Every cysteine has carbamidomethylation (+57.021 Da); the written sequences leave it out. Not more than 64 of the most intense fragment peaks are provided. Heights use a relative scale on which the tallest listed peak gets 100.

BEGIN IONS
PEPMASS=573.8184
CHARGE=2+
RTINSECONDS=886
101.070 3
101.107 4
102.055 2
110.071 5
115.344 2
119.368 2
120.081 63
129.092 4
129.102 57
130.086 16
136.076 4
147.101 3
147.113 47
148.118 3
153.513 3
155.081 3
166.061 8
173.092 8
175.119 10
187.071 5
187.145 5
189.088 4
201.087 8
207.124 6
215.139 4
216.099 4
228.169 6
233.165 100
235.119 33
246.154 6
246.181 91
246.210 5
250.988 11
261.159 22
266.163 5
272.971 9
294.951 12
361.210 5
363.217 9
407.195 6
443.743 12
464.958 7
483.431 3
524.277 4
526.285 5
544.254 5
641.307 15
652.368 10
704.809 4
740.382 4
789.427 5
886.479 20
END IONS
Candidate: FLPHKYDVK 0.99
Modifications: none
Formula: C56H83N13O13
Precursor error: -0.9 ppm
Explained intensity: 79%
Cleavages seen: 7 of 8
Observed mass: 1145.622 Da
Order not shown by the fragments: F1-L2
What each peak is: 101.107 (immonium K), 110.071 (immonium H), 120.081 (immonium F), 129.102 (y1-H2O), 130.086 (y1-NH3), 136.076 (immonium Y), 147.113 (y1), 148.118 (y1 M+1), 207.124 (internal PH-CO), 228.169 (y2-H2O), 233.165 (a2), 235.119 (internal PH), 246.181 (y2), 261.159 (b2), 266.163 (internal HK), 361.210 (y3), 363.217 (internal PHK), 407.195 (internal KYD), 443.743 (y7^2), 524.277 (y4), 544.254 (internal HKYD), 641.307 (internal PHKYD), 652.368 (y5), 789.427 (y6), 886.479 (y7)

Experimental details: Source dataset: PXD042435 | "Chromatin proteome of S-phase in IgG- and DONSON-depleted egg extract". The sample was taken from Xenopus laevis. Sample conditions: material: egg extract replicating chromatin; fraction: band 04. Protease for the digest: trypsin. Tandem mass spectra were obtained on Orbitrap Fusion Lumos.